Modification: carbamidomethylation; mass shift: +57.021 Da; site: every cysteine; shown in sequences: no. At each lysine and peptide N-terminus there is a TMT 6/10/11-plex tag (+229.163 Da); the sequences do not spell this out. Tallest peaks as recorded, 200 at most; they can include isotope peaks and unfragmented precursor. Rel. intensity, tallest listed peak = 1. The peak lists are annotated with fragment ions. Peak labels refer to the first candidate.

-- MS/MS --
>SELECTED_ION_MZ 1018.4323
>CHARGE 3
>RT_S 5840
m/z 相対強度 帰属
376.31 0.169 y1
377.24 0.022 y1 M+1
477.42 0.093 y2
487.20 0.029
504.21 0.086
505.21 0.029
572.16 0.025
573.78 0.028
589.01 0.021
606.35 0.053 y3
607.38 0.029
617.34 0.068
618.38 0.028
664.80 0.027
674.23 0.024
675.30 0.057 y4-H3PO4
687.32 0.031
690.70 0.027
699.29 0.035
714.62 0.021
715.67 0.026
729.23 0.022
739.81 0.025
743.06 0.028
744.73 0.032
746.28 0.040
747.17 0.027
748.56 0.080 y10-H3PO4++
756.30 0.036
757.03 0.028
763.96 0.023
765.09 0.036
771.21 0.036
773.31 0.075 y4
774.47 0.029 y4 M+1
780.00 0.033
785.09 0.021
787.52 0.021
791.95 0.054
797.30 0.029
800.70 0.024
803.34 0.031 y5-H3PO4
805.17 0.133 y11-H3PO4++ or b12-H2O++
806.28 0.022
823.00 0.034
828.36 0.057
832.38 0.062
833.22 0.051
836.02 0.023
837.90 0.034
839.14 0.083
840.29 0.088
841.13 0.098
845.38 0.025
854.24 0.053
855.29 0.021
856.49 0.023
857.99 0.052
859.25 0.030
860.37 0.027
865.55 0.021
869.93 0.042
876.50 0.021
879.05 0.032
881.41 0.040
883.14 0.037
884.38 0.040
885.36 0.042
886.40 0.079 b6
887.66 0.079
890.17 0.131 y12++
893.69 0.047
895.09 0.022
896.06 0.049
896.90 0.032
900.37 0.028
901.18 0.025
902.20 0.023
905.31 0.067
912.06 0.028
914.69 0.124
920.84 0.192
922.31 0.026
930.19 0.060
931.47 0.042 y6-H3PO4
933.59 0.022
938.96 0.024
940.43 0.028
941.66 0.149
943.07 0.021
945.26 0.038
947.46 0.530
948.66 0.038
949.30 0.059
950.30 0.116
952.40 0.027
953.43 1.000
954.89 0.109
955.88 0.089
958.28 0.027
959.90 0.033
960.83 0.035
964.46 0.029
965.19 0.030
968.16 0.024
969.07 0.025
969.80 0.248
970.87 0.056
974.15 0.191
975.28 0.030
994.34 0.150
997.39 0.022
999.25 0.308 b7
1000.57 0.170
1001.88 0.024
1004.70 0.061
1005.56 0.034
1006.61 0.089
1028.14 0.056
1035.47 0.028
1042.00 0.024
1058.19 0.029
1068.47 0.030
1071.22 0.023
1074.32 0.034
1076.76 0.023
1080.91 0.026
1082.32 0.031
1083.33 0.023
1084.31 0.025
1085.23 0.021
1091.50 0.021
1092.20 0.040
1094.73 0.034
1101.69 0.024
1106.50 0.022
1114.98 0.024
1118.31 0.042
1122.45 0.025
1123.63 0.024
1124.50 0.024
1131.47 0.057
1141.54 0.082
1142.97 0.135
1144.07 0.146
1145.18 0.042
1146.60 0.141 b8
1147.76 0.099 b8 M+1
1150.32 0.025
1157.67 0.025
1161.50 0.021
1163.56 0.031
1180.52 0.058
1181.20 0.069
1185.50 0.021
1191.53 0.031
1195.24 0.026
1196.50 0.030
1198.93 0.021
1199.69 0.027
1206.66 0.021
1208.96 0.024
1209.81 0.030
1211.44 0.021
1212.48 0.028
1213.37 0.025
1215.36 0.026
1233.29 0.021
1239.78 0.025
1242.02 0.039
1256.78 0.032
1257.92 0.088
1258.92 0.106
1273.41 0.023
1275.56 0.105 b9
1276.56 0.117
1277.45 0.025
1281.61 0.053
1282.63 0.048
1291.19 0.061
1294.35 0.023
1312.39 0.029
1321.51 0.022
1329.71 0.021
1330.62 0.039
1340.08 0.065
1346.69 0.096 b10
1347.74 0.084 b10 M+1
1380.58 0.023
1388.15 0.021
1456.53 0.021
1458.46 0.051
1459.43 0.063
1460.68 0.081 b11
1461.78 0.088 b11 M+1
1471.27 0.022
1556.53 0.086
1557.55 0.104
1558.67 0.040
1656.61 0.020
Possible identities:
1) LSLNNDIFEANS[Phospho]DS[Phospho]DQQS[Phospho]ETK [95%]
Mods: phosphorylation on S12, phosphorylation on S14 and phosphorylation on S18
Formula: C112[13C]8H194N29[15N]2O55P3
Calculated monoisotopic mass: 3052.2758 Da
Mass error: -0.3 ppm
Intensity explained: 18%
Bonds covered: 10 of 20
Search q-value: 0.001
Protein: M-phase phosphoprotein 8 (MPHOSPH8, Q99549)
Protein positions: 125-145
Taxon: Homo sapiens
Order taken from the database: L1-D6, S12-Q17

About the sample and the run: The sample was prepared from Homo sapiens. Conditions of this sample: strain: HEK293T; material: cells; extract: phosphopeptide enrichment (Fe-NTA); fraction: 2. Protease used: trypsin. The spectra come from Orbitrap Fusion Lumos, and fragmentation was by CID. Fragment masses are of low resolution, good to about 0.5 m/z.